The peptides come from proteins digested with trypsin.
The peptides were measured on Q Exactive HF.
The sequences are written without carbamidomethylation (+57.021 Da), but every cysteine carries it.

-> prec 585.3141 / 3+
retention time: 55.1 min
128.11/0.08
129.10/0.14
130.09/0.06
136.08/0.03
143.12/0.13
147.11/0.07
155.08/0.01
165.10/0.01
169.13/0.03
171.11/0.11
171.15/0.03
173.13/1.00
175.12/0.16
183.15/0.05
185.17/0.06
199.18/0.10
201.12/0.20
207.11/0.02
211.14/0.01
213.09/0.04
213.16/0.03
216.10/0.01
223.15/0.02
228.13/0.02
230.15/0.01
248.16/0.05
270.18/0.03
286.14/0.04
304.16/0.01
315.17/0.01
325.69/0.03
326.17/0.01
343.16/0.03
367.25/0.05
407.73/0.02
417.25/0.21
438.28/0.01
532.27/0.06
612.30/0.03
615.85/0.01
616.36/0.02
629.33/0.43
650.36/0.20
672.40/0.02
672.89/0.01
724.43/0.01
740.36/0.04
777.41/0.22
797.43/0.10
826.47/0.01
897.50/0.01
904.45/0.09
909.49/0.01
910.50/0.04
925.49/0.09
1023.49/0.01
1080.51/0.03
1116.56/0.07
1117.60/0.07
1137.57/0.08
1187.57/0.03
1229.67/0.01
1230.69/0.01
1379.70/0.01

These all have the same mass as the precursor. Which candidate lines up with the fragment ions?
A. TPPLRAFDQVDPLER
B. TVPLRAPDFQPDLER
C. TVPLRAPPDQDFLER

Final answer: B, TVPLRAPDFQPDLER. Per candidate, the matched b and y ions number 5 for A, 10 for B and 6 for C.

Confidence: confident
Annotation:
| m/z | ion |
|---|---|
| 173.13 | a2 |
| 629.33 | y5 |
| 777.41 | y13 2+ |
| 417.25 | y3 |
| 650.36 | PLRAPD internal |
| 201.12 | b2 |
| 175.12 | y1 |
| 904.45 | y7 |
| 532.27 | y4 |
| 367.25 | PLR internal |
| 183.15 | PL-CO internal |
| 740.36 | y6-NH3 |
| 213.09 | PD internal |
| 270.18 | a3 |
| 1187.57 | y10 |
| 612.30 | y5-NH3 |
| 304.16 | y2 |
| 438.28 | PLRA internal |
| 315.17 | y5 2+ |
| 326.17 | PDL internal |
| 211.14 | PL internal |